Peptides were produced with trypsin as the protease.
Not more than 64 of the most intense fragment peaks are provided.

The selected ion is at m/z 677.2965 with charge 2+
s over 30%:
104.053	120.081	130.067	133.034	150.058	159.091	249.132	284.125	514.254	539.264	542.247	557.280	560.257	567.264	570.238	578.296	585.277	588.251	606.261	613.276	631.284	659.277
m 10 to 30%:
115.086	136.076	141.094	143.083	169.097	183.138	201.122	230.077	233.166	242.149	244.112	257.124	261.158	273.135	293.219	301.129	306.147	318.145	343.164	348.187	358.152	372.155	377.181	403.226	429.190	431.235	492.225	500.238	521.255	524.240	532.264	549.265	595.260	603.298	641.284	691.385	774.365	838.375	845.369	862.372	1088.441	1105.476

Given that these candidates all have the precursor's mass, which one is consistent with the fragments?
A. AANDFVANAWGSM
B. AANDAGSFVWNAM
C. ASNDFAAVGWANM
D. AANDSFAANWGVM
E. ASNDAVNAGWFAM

D = AANDSFAANWGVM. The number of matched b and y ions is 4 for A, 4 for B, 2 for C, 9 for D and 1 for E.

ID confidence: 99%
Peak annotations:
- 104.053: Imm-M
- 115.086: a2
- 120.081: Imm-F
- 143.083: b2
- 150.058: y1
- 159.091: Imm-W
- 257.124: b3
- 306.147: y3
- 358.152: int. NWG
- 372.155: b4
- 377.181: int. SFAA
- 429.190: int. ANWG
- 492.225: y4
- 588.251: b6-18
- 606.261: b6
- 659.277: b7-18
- 862.372: b9
- 1088.441: b11-17
- 1105.476: b11